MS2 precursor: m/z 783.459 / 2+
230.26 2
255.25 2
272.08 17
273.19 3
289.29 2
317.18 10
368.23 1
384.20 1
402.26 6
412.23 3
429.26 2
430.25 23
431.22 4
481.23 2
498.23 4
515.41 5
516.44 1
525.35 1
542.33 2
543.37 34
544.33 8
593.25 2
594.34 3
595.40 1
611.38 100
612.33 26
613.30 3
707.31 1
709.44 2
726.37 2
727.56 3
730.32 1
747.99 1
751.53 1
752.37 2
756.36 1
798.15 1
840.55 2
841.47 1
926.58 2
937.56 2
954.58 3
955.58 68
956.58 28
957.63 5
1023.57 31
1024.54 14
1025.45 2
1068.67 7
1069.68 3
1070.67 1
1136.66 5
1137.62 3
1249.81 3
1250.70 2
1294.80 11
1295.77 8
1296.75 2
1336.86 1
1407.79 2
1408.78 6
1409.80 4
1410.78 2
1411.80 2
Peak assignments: 272.08 y2 +PR; 498.23 y4 +PE; 611.38 y5 +L; 926.58 y8 +SLD; 1023.57 y9 +P; 1136.66 y10 +L; 1249.81 y11 +L; 317.18 b1 +(tmt)-S; 430.25 b2 +L; 543.37 b3 +L; 727.56 b5 +PS; 840.55 b6 +L; 955.58 b7 +D; 1068.67 b8 +L; 1294.80 b10 +PE; 255.25 y2-NH3; 594.34 y5-NH3; 412.23 b2-H2O; 525.35 b3-H2O; 937.56 b7-H2O; 289.29 a1; 402.26 a2; 515.41 a3; 431.22 b2 M+1; 544.33 b3 M+1; 595.40 y5-NH3 M+1; 612.33 y5 M+1; 841.47 b6 M+1; 956.58 b7 M+1; 1024.54 y9 M+1; 1069.68 b8 M+1; 1137.62 y10 M+1; 1250.70 y11 M+1; 1295.77 b10 M+1
Candidate sequences:
1. (tmt)-SLLPSLDLPEPR, secure
Formula: C68[13C]4H121N16[15N]O21 | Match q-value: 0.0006 | Protein: DDT domain-containing protein (PCAL00307_LOCUS12220, A0A7S4E8T5) | Position in protein: 136-147 | Protein's organism: Pelagomonas calceolata | Measured neutral mass: 1564.903 Da | Order not fixed by the main ion series: P9-E10, P11-R12

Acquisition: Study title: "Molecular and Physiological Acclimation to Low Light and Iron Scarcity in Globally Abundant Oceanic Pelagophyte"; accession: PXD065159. The sample was obtained from Pelagomonas calceolata. Sample details: strain: CCMP1756; material: cells; medium: Aquil synthetic seawater; mixed conditions: iron replete, deplete and resupply at high and low light, day and night, plus pooled reference; fraction: 4. Enzyme used for proteolysis: trypsin. Mass spectrometer: LTQ Orbitrap Velos. Fragmentation method: CID. Fragments were measured at unit resolution, so match them within 0.5 m/z.